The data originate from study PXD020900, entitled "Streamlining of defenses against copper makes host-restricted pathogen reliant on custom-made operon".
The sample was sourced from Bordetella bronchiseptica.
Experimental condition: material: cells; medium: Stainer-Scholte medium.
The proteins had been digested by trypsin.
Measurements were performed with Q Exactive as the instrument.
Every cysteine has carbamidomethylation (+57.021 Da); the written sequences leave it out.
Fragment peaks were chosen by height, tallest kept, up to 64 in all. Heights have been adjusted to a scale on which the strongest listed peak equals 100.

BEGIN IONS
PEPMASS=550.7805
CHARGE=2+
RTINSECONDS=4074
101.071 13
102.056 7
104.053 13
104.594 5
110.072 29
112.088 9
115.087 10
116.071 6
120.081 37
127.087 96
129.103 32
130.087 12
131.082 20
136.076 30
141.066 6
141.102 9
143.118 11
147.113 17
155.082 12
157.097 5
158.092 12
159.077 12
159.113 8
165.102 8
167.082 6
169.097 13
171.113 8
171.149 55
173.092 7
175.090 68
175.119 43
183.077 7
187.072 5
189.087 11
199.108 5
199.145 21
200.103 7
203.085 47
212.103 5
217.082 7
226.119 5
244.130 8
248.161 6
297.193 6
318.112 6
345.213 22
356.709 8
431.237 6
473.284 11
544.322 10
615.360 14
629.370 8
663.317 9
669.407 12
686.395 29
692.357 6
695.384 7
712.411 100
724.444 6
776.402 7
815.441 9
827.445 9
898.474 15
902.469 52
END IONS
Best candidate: AMADPALQQR
Posterior probability: 99%
Modified residues: none
Calculated monoisotopic mass: 1099.5444 Da
Protein: Tripartite tricarboxylate transporter family receptor (L490_0497, A0ABR4R776)
Precursor neutral mass: 1099.546 Da
Order taken from the database: A1-M2
Labelled peaks:
712.411	y6
175.090	a2
203.085	b2
175.119	y1
898.474	y8
615.360	y5
104.053	immonium M
101.071	immonium Q
158.092	y1-NH3
544.322	y4
112.088	immonium R-NH3
827.445	y7
356.709	y6^2
695.384	y6-NH3
318.112	int. MAD
431.237	y3
Likely also present: VVSEGGVAAGVR (2+, m/z 550.81): b2 199.145, y5 473.284, y7 629.370, y8 686.395, y9 815.441, y10 902.469